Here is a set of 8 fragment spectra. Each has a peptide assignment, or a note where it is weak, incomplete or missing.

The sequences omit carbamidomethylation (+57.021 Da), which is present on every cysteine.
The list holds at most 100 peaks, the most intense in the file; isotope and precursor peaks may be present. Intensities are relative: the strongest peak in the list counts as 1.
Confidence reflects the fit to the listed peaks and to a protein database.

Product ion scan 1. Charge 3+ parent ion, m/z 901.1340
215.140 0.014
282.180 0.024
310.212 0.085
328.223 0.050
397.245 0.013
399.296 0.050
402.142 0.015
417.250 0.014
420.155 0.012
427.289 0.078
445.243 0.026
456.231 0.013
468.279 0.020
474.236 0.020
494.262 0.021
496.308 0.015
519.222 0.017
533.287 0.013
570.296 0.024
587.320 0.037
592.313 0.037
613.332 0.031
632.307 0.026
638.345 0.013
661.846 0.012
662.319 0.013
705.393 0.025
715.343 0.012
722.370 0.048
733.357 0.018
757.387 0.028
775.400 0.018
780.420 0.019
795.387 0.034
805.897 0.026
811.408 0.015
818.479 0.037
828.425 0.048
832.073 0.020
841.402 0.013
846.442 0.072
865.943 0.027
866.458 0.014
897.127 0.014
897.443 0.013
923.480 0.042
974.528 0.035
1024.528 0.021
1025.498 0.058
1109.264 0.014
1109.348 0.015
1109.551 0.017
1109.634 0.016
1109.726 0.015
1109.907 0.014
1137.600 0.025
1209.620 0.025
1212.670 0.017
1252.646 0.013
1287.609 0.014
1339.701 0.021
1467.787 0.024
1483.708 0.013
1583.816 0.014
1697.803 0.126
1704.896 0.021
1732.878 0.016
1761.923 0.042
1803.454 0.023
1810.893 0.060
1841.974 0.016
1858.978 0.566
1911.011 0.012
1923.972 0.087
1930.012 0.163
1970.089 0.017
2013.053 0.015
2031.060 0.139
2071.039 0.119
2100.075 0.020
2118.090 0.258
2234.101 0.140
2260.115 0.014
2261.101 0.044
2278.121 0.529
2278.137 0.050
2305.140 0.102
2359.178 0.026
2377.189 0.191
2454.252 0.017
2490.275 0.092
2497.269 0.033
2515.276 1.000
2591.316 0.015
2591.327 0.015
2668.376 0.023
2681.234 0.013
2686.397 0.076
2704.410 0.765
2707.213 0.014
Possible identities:
* SVPLAYFLLSQQTDLPEHELSSAR: probable, 90%
Annotation: PLA internal 282.180, VPL internal 310.212, b4 397.245, PLAY internal 445.243, b5 468.279, PLAYF internal 592.313, b6-H2O 613.332, PLAYFL internal 705.393, y14++ 805.897, y16-NH3++ 897.443, y9 1025.498, y21++ 1209.620, y15 1697.803, y16 1810.893, y17 1923.972, y18 2071.039, y19 2234.101, y20 2305.140, y22-H2O 2497.269, y22 2515.276

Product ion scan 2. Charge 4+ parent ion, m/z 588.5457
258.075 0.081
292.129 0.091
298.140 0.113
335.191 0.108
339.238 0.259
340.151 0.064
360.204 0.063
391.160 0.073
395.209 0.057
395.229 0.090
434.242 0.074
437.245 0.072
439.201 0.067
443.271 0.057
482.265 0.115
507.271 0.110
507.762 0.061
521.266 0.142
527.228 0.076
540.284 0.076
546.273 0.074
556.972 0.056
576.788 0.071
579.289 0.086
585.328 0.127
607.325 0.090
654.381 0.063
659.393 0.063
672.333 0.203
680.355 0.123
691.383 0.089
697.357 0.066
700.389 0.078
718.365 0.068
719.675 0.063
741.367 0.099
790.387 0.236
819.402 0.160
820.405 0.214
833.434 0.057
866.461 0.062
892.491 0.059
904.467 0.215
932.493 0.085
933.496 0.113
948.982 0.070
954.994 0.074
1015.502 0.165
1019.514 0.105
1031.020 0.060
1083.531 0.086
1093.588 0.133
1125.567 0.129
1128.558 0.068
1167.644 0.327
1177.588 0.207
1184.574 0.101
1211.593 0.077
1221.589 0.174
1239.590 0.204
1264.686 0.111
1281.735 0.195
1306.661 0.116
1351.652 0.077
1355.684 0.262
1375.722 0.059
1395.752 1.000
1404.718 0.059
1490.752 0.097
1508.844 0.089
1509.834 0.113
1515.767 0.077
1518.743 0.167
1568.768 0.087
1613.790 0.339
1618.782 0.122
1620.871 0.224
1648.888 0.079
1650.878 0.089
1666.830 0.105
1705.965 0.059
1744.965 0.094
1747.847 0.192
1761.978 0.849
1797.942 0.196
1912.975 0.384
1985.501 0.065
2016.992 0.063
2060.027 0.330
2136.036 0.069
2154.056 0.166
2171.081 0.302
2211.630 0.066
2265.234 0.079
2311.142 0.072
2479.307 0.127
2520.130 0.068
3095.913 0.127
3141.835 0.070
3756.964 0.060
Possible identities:
* YQFDFLRPQHSLFNYFTK: secure, 99%
Annotation: b2 292.129, y3 395.229, b3 439.201, y4-H2O 540.284, y5 672.333, y6 819.402, y7 932.493, y8 1019.514, b9-H2O 1177.588, y13 1650.878, y14 1797.942, y15 1912.975, y16 2060.027, y17-NH3 2171.081

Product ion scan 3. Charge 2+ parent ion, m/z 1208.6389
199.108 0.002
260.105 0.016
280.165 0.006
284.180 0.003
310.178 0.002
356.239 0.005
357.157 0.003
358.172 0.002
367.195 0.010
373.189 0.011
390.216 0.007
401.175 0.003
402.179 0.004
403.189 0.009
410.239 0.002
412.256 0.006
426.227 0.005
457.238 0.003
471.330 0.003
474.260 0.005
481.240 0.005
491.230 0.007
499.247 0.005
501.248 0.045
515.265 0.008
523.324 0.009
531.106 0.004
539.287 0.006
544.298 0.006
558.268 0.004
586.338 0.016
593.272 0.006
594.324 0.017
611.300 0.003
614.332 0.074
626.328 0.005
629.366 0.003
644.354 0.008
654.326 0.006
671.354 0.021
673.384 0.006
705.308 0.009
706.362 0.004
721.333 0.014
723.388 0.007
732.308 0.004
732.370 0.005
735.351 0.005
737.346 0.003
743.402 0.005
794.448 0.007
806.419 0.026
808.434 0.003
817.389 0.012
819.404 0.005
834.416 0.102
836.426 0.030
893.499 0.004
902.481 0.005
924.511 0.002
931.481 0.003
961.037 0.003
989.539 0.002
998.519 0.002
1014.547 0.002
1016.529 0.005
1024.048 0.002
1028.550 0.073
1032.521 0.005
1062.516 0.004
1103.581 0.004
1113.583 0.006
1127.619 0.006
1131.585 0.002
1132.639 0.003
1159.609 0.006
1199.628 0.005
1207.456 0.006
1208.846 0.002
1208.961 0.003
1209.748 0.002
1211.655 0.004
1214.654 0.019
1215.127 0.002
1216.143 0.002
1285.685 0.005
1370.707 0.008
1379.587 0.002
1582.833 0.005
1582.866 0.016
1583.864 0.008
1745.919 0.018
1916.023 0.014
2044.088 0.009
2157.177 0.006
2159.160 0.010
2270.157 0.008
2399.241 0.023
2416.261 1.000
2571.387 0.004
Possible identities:
* VCLQIGYPTVASVPHSIINGYK: probable, 90%
Annotation: b2 260.105, y2 310.178, y3 367.195, b3 373.189, CLQ internal 402.179, LQIG internal 412.256, y4 481.240, b4 501.248, CLQI internal 515.265, a5 586.338, y5 594.324, b5 614.332, b6-NH3 654.326, b6 671.354, y14++ 743.402, a7 806.419, b7-NH3 817.389, b7 834.416, b19-H2O++ 1016.529, y9 1028.550, b9 1032.521, b10-H2O 1113.583, y10 1127.619, b10 1131.585, prec-H2O++ 1199.628, y11 1214.654, y12 1285.685, b13-H2O 1370.707, y15 1582.866, y15 13C 1583.864, y16 1745.919, y18 1916.023, y19 2044.088, y20 2157.177, b21 2270.157, prec 2416.261

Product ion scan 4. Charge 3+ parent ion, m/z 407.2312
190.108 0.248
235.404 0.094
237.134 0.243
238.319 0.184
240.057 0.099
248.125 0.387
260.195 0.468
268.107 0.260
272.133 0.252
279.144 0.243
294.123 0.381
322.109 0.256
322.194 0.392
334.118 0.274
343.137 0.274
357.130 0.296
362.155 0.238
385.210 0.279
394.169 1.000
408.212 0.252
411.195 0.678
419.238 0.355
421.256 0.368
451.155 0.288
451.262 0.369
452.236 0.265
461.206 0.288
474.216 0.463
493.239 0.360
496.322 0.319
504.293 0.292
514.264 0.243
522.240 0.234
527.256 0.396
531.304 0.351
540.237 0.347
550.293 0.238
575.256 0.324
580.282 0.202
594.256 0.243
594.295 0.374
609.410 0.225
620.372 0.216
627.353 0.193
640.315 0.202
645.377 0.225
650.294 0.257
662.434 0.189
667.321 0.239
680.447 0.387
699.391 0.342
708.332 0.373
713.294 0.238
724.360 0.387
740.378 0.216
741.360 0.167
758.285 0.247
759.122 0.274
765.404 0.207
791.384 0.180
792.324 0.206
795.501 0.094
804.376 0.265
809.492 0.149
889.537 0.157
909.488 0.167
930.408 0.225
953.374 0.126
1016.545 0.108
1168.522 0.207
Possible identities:
* GS(-h2o)GNLEAIHVIK: outside chance, 35%
* other: favoured, 65%
Annotation: y2 260.195, b5-NH3 394.169, b5 411.195, AIHV internal 421.256, y4 496.322, b6-H2O 522.240, b6 540.237, b7-NH3 594.256, y5 609.410, y6 680.447, b8 724.360, y7 809.492

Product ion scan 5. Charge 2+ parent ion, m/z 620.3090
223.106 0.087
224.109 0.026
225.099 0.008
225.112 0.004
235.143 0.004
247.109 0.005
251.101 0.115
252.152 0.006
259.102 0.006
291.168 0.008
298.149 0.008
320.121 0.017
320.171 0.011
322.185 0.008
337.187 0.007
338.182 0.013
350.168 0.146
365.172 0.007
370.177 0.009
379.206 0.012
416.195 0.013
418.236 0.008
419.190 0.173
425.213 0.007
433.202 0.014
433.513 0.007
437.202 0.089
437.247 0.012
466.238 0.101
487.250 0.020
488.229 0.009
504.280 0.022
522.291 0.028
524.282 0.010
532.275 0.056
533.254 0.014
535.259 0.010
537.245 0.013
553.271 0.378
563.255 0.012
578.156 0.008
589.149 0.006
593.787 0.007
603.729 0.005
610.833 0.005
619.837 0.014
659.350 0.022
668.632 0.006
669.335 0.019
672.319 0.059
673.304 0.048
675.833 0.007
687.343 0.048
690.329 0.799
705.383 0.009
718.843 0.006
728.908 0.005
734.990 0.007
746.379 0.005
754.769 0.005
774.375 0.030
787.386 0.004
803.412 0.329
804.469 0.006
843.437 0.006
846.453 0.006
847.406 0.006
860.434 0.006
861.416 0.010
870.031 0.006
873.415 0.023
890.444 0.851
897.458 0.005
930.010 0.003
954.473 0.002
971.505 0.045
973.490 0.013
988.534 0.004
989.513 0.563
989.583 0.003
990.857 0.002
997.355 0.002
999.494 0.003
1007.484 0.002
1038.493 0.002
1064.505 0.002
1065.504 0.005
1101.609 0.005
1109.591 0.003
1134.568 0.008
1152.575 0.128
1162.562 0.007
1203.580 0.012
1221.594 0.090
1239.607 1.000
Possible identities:
* SYVSIHSSGFR: secure, 99%
Annotation: a2 223.106, a2 13C 224.109, HS internal 225.099, a2 13C2 225.112, b2 251.101, SIH-H2O internal 320.171, y2 322.185, SIH internal 338.182, b3 350.168, y3 379.206, b4-H2O 419.190, SIHS internal 425.213, b4 437.202, VSIH internal 437.247, y4 466.238, b5-H2O 532.275, b10++ 533.254, y5-H2O 535.259, y5 553.271, a6 659.350, b6-H2O 669.335, y6-H2O 672.319, y6-NH3 673.304, b6 687.343, y6 690.329, a7 746.379, b7 774.375, y7 803.412, y8-NH3 873.415, y8 890.444, y9-H2O 971.505, y9 989.513, b10 1065.504, y10-H2O 1134.568, y10 1152.575, prec 1239.607

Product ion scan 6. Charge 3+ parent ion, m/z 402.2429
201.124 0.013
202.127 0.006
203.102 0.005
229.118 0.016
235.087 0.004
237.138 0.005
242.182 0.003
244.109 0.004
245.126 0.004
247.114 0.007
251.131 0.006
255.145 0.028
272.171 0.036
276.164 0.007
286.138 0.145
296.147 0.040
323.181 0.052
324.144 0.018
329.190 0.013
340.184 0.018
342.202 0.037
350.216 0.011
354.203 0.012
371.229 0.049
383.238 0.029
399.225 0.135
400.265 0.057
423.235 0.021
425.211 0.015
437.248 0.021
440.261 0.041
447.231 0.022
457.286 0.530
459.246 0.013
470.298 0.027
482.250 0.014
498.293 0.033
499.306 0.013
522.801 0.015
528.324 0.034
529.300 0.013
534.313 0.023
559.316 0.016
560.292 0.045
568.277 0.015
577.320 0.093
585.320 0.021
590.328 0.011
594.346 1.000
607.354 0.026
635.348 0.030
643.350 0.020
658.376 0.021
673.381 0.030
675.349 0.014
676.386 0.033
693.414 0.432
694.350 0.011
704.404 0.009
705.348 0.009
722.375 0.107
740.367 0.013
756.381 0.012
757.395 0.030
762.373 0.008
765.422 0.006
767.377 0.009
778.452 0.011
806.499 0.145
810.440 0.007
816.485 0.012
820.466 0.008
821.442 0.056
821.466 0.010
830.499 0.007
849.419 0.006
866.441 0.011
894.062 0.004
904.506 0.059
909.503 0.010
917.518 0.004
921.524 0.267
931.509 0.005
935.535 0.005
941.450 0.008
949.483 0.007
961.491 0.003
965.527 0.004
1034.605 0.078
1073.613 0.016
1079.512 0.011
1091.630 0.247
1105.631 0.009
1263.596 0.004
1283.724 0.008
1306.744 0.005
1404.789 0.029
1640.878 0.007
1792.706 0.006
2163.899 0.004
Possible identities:
* IGLDLVHGKPR: secure, 99%
Annotation: LD-CO internal 201.124, LD internal 229.118, y2-NH3 255.145, y2 272.171, GLD internal 286.138, HGK internal 323.181, LDL internal 342.202, LVH internal 350.216, a4 371.229, y3-NH3 383.238, b4 399.225, y3 400.265, y4-NH3 440.261, y4 457.286, y5-NH3 577.320, y5 594.346, y6-NH3 676.386, y6 693.414, y7 806.499, y8-NH3 904.506, y8 921.524, y9 1034.605, y10-H2O 1073.613, y10 1091.630

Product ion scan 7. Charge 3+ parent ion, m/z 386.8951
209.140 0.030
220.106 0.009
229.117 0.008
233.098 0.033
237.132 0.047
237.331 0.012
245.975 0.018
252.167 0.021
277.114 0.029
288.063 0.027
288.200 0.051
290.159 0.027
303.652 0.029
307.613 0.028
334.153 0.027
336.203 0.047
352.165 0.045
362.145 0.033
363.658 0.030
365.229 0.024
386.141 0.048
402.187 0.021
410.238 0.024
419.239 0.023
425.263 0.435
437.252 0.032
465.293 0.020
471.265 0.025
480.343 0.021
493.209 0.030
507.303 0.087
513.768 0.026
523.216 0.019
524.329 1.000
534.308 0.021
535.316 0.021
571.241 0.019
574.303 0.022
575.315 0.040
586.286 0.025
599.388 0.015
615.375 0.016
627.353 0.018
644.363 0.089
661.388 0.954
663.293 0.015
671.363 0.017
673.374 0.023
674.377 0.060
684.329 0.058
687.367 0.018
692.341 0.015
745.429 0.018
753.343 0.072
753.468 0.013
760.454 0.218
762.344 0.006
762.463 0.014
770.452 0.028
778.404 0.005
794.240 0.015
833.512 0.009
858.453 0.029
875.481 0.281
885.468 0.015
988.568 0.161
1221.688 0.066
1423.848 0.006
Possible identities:
* GLIDVHVHLR: secure, 99%
Annotation: VH-CO internal 209.140, ID internal 229.117, VH internal 237.132, y2 288.200, VHV internal 336.203, y3 425.263, y4-NH3 507.303, y4 524.329, y5-NH3 644.363, y5 661.388, y6 760.454, y7-NH3 858.453, y7 875.481, y8 988.568

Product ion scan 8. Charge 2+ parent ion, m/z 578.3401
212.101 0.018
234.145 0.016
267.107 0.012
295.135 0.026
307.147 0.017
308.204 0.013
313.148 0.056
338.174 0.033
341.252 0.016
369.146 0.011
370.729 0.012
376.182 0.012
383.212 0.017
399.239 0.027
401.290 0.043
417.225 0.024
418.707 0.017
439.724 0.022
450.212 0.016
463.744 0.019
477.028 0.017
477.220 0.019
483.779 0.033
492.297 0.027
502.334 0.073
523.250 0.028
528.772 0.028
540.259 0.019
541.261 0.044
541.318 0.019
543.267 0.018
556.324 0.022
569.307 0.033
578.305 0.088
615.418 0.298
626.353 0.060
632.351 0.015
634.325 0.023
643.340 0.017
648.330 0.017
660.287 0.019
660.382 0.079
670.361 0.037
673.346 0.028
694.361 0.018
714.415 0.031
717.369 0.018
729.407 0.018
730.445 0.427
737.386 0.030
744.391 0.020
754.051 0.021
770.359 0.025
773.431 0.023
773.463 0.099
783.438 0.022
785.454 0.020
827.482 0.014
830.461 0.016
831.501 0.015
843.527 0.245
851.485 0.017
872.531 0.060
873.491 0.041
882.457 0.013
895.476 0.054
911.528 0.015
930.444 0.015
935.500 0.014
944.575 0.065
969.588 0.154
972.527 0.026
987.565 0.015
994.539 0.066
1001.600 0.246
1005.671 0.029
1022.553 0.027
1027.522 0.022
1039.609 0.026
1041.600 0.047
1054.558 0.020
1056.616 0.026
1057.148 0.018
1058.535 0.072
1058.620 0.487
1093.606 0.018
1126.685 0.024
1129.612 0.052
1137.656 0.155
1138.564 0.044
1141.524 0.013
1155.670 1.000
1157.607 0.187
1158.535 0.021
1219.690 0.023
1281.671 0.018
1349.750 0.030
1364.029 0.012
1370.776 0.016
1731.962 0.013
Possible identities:
* PGGTLDLTLIR: secure, 99%
Annotation: b3 212.101, b4 313.148, y3 401.290, y9-H2O++ 492.297, y4 502.334, b6-H2O 523.250, b6 541.261, y5 615.418, y6 730.445, b8-H2O 737.386, y7 843.527, y8 944.575, y9 1001.600, y10-NH3 1041.600, y10 1058.620, prec 1155.670

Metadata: Species of origin: Mus musculus. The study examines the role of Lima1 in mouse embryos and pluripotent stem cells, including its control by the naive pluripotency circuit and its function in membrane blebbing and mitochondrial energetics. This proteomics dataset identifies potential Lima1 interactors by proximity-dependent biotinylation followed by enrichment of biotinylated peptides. The digest was prepared with trypsin. Tandem mass spectra were obtained on timsTOF Pro. Multiply charged fragments may be listed at their singly charged m/z, since the data were charge-deconvoluted.